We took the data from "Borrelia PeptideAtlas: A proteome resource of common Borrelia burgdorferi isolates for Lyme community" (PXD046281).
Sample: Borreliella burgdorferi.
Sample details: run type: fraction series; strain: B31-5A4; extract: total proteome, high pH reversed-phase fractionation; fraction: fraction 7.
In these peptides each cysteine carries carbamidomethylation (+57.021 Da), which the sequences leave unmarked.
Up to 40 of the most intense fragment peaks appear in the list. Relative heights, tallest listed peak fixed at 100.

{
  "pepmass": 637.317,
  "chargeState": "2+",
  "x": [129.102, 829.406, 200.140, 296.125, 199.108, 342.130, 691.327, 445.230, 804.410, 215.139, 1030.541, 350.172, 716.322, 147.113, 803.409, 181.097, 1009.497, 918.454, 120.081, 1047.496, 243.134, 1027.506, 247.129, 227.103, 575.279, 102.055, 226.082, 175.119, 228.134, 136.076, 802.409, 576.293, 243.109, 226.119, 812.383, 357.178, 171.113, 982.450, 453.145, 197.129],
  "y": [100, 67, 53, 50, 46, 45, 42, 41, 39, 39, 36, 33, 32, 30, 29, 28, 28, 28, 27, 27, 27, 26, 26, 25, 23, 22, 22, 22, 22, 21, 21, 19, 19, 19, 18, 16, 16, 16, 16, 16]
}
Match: none found
Measured neutral mass: 1272.619 Da